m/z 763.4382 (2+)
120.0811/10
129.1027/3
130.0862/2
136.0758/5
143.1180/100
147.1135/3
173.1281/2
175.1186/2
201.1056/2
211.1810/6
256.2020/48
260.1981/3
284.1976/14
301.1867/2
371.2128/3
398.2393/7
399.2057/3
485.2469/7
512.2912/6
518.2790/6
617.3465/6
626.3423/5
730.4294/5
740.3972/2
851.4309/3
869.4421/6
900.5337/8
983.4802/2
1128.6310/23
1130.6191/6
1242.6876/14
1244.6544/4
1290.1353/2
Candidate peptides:
* (+57.02)-IINPMGLLVEELK (confidence 0.70)
Observed mass: 1524.862 Da
Annotated peaks: 143.1180 = a1+, 256.2020 = a2+, 1128.6310 = y10+, 284.1976 = b2+, 1242.6876 = y11+, 900.5337 = y8+, 398.2393 = b3+, 617.3465 = y5+, 512.2912 = internal-PMGLL, 518.2790 = y4+, 730.4294 = y6+, 626.3423 = b5+, 129.1027 = y1-H2O+, 399.2057 = internal-PMGL, 260.1981 = y2+, 147.1135 = y1+, 130.0862 = y1-NH3+

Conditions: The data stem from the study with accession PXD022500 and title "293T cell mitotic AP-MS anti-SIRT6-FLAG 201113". In terms of species, the sample is from Homo sapiens. The study asks how SIRT6 and the anaphase-promoting complex (APC/C) regulate each other during mitosis. HEK293T cells stably expressing FLAG-tagged SIRT6 or an empty vector were arrested in mitosis with paclitaxel, and anti-FLAG immunoprecipitates were analysed by affinity purification mass spectrometry to find SIRT6 interaction partners. Experimental condition: strain: HEK293T; material: cells; treatment: paclitaxel (mitotic arrest); time: mitosis; medium: DMEM with 10% fetal bovine serum; extract: anti-FLAG immunoprecipitation, in-gel digest. Protein digestion was performed with trypsin. The peptide ions were fragmented by HCD; the mass spectrometer was Q Exactive HF.